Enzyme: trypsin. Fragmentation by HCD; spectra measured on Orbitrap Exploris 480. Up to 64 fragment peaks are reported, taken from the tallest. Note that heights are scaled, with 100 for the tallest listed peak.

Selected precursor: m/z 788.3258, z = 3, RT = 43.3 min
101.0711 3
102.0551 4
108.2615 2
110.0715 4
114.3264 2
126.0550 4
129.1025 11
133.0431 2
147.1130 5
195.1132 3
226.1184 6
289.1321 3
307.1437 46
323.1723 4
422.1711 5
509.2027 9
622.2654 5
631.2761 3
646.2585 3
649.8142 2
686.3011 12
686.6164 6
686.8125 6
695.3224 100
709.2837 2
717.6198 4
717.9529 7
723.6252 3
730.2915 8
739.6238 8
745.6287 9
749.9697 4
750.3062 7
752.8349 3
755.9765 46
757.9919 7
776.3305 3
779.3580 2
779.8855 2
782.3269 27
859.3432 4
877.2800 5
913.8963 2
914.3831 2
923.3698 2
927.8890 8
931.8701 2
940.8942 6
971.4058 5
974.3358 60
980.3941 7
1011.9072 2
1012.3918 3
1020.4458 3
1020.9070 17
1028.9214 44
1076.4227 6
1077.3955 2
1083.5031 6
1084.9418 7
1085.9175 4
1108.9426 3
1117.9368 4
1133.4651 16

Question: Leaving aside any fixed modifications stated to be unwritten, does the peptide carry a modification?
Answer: Yes. The peptide carries the following: carbamidomethylation on C4, carbamidomethylation on C6, carbamidomethylation on C14 and carbamidomethylation on C18.

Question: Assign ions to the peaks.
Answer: 147.1130 [y1 +K]; 307.1437 [y2 +C(+57.02)]; 422.1711 [y3 +D]; 509.2027 [y4 +S]; 646.2585 [y5 +H]; 695.3224 [y11 2+]; 752.8349 [y12 2+ +D]; 940.8942 [y15 2+ +SC(+57.02)E]; 1020.9070 [y16 2+ +C(+57.02)]; 1084.9418 [y17 2+ +Q]; 723.6252 [y17 3+]; 1133.4651 [y18 2+ +P]; 755.9765 [y18 3+]; 195.1132 [b2 +PP]; 323.1723 [b3 +Q]; 974.3358 [b8]; 622.2654 [b10 2+ +IR]; 927.8890 [b15 2+]; 971.4058 [b16 2+ +S]; 1028.9214 [b17 2+ +D]; 1108.9426 [b18 2+ +C(+57.02)]; 129.1025 [y1-H2O]; 289.1321 [y2-H2O]; 686.8125 [y11-NH3 2+]; 1011.9072 [y16-H2O 2+]; 1012.3918 [y16-NH3 2+]; 1076.4227 [y17-NH3 2+]; 782.3269 [p-H2O 3+]; 226.1184 [internal-PQ]; 101.0711 [imm Q]; 102.0551 [imm E]; 110.0715 [imm H]; 133.0431 [imm C(cam)]

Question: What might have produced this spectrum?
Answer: PPQC(+57.02)SC(+57.02)EDIRLNSC(+57.02)HSDC(+57.02)K
Confidence: 0.99